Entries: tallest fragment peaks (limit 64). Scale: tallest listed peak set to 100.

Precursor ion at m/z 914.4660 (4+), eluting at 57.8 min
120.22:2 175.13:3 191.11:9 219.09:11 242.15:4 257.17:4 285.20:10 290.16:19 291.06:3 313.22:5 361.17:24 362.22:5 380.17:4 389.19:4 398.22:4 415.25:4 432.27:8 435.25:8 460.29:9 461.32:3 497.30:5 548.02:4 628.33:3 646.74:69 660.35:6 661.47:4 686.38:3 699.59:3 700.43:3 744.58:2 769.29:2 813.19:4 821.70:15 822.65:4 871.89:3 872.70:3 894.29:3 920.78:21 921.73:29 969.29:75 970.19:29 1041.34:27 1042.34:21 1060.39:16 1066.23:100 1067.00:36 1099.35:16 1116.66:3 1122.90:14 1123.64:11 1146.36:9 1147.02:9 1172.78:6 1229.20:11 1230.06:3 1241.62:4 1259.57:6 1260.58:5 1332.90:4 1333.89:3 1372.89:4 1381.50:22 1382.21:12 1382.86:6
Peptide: AFAAVPTVHPPENSATQPPTPGPAASPEQLSFRER
P(correct): 0.90
Runners-up: none found
Molecular formula: C162H248N46O51; Monoisotopic mass: 3653.8227 Da; Mass error: +3.3 ppm; Bonds covered: 13 of 34; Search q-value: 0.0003; Measured neutral mass: 3653.835 Da
Fragment assignments:
120.22 2 imm. F
175.13 3 y1
191.11 9 a2
219.09 11 b2
242.15 4 none
257.17 4 none
285.20 10 none
290.16 19 b3
291.06 3 none
313.22 5 none
361.17 24 b4
362.22 5 b4 M+1
380.17 4 none
389.19 4 none
398.22 4 none
415.25 4 none
432.27 8 a5
435.25 8 none
460.29 9 y3 or b5
461.32 3 none
497.30 5 none
548.02 4 none
628.33 3 none
646.74 69 y18^3+
660.35 6 y11^2+
661.47 4 none
686.38 3 none
699.59 3 none
700.43 3 none
744.58 2 y13^2+
769.29 2 none
813.19 4 none
821.70 15 y15^2+
822.65 4 none
871.89 3 y16^2+
872.70 3 none
894.29 3 none
920.78 21 y17^2+
921.73 29 none
969.29 75 y18^2+
970.19 29 none
1041.34 27 none
1042.34 21 none
1060.39 16 none
1066.23 100 y30^3+
1067.00 36 none
1099.35 16 none
1116.66 3 none
1122.90 14 y32^3+
1123.64 11 none
1146.36 9 y33^3+
1147.02 9 none
1172.78 6 none
1229.20 11 none
1230.06 3 none
1241.62 4 none
1259.57 6 none
1260.58 5 none
1332.90 4 y25^2+
1333.89 3 none
1372.89 4 none
1381.50 22 y26^2+
1382.21 12 none
1382.86 6 none

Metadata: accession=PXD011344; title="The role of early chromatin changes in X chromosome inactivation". The sample under study is from Mus musculus. Sample conditions: strain: TX1072 female embryonic stem cell line or derived clone; material: embryonic stem cell nuclear extract; extract: anti-FLAG immunoprecipitation, on-bead digest. The protein sample was treated with trypsin for digestion. Instrument: Orbitrap Fusion, HCD. Expect fragment mass errors of up to 0.5 m/z.